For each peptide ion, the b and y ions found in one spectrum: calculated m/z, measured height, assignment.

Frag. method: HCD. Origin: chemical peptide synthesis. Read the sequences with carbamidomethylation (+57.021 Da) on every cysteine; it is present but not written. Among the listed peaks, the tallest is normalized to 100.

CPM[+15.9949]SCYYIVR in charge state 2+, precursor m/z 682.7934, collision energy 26
175.119 26 y(1)
258.091 13 b(2)
387.271 14 y(3)
550.335 33 y(4)
554.252 15 y(8)++
602.778 100 y(9)++
713.398 41 y(5)
873.429 36 y(6)
960.461 73 y(7)
1107.496 35 y(8)

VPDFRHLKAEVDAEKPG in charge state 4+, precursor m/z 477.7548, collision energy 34
173.092 100 y(2)
197.128 4 b(2)
301.187 12 y(3)
430.230 6 y(4)
501.267 9 y(5)
522.272 2 y(10)++
532.955 11 y(14)+++
571.297 4 y(15)+++
579.309 2 b(15)+++
597.325 14 b(10)++
603.648 21 y(16)+++
616.294 13 y(6)
704.373 2 b(12)++
715.362 4 y(7)
844.405 2 y(8)
856.442 3 y(15)++
915.442 5 y(9)

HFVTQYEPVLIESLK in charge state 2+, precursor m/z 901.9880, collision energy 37
147.113 24 y(1)
260.197 10 y(2)
285.135 100 b(2)
347.229 23 y(3)
384.203 18 b(3)
476.271 18 y(4)
485.251 7 b(4)
501.738 7 b(8)++
589.356 18 y(5)
613.309 8 b(5)
702.440 14 y(6)
898.561 17 y(8)
905.415 25 b(7)
1101.536 12 b(9)
1214.620 7 b(10)
1518.841 6 y(13)

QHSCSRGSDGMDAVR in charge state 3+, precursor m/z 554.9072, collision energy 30
175.119 12 y(1)
266.125 3 b(2)
345.224 17 y(3)
460.251 8 y(4)
532.251 2 y(10)++
575.767 13 y(11)++
591.292 1 y(5)
648.313 17 y(6)
655.782 22 y(12)++
699.298 100 y(13)++
763.340 3 y(7)
767.828 5 y(14)++
907.394 5 y(9)

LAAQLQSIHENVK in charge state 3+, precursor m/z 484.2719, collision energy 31
147.113 82 y(1)
185.128 100 b(2)
384.224 21 b(4)
413.725 13 y(7)++
477.754 16 y(8)++
489.267 23 y(4)
534.296 44 y(9)++
598.325 21 y(10)++
626.326 34 y(5)
633.844 88 y(11)++
669.362 54 y(12)++
739.410 18 y(6)
826.442 53 y(7)
954.500 36 y(8)
1067.584 22 y(9)

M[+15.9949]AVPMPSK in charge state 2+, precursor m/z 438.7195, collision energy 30
147.113 33 y(1)
219.080 31 b(2)
234.145 9 y(2)
280.149 5 y(5)++
318.148 33 b(3)
331.198 100 y(3)
462.238 8 y(4)
559.291 60 y(5)
658.359 12 y(6)
729.396 7 y(7)

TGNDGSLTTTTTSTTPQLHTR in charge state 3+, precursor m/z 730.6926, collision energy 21
159.076 20 b(2)
175.119 7 y(1)
273.119 19 b(3)
276.167 7 y(2)
376.214 18 y(6)++
388.146 41 b(4)
477.262 8 y(8)++
520.778 8 y(9)++
532.200 9 b(6)
621.826 9 y(11)++
645.284 10 b(7)
722.873 47 y(13)++
751.421 52 y(6)
773.397 100 y(14)++
829.939 50 y(15)++
852.469 10 y(7)
873.455 37 y(16)++
901.966 87 y(17)++
953.516 12 y(8)
959.479 70 y(18)++
1016.501 25 y(19)++
1040.548 15 y(9)

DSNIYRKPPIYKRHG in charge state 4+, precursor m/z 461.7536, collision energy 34
203.066 27 b(2)
213.098 18 y(2)
330.682 15 y(5)++
369.199 16 y(3)
387.224 7 y(6)++
435.751 66 y(7)++
472.274 37 y(11)+++
484.277 78 y(8)++
497.294 40 y(4)
509.968 49 y(12)+++
547.983 73 y(13)+++
548.325 62 y(9)++
576.993 40 y(14)+++
660.358 100 y(5)
707.907 31 y(11)++
764.449 8 y(12)++
773.442 24 y(6)
870.494 42 y(7)
967.547 8 y(8)

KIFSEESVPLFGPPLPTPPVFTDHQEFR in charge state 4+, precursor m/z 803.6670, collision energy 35
175.119 6 y(1)
226.119 1 y(3)++
242.186 2 b(2)
322.187 10 y(2)
358.677 4 y(5)++
389.255 1 b(3)
451.230 3 y(3)
458.226 4 y(11)+++
466.715 2 y(7)++
524.260 2 y(13)+++
540.249 4 y(8)++
579.289 5 y(4)
589.783 2 y(9)++
594.305 1 y(15)+++
605.329 1 b(5)
626.656 22 y(16)+++
638.309 12 y(10)++
686.836 100 y(11)++
716.347 16 y(5)
732.381 1 y(19)+++
734.372 3 b(6)
737.360 4 y(12)++
785.886 14 y(13)++
821.404 2 b(7)
831.374 4 y(6)
842.428 3 y(14)++
890.954 3 y(15)++
920.472 12 b(8)
932.422 5 y(7)
939.481 8 y(16)++
967.992 1 y(17)++
1017.525 1 b(9)
1079.490 6 y(8)
1130.609 4 b(10)
1178.559 2 y(9)
1275.612 8 y(10)
1334.699 5 b(12)
1372.664 9 y(11)
1570.765 5 y(13)

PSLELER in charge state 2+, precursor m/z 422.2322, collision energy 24
175.119 5 y(1)
185.092 21 b(2)
298.176 3 b(3)
304.162 3 y(2)
330.190 1 y(5)++
373.706 1 y(6)++
417.246 13 y(3)
427.219 4 b(4)
540.303 1 b(5)
546.288 26 y(4)
659.372 56 y(5)
669.345 1 b(6)
746.404 100 y(6)

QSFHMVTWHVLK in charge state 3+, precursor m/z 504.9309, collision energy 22
147.113 36 y(1)
216.098 8 b(2)
248.666 11 y(4)++
260.197 24 y(2)
316.136 24 b(5)++
359.265 19 y(3)
365.671 19 b(6)++
392.229 18 y(6)++
416.195 8 b(7)++
441.763 11 y(7)++
496.324 30 y(4)
507.284 45 y(8)++
575.813 18 y(9)++
577.764 8 b(9)++
627.298 10 b(10)++
631.266 11 b(5)
649.347 60 y(10)++
682.404 41 y(5)
683.840 34 b(11)++
692.863 65 y(11)++
783.451 100 y(6)
882.520 26 y(7)

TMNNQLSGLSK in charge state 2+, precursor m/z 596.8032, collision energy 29
147.113 8 y(1)
233.095 28 b(2)
234.145 21 y(2)
347.138 6 b(3)
347.229 4 y(3)
404.250 17 y(4)
423.738 2 y(8)++
461.181 6 b(4)
480.759 5 y(9)++
491.282 44 y(5)
546.279 6 y(10)++
589.240 5 b(5)
604.366 39 y(6)
702.324 2 b(6)
732.425 19 y(7)
846.468 32 y(8)
960.511 100 y(9)
1046.494 1 b(10)
1091.551 3 y(10)

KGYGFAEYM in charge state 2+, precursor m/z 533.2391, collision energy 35
150.058 100 y(1)
186.124 1 b(2)
277.142 1 b(5)++
312.661 1 b(6)++
313.122 50 y(2)
349.187 4 b(3)
377.182 1 b(7)++
406.208 3 b(4)
442.164 1 y(3)
553.277 15 b(5)
624.314 18 b(6)
753.357 61 b(7)
916.420 17 b(8)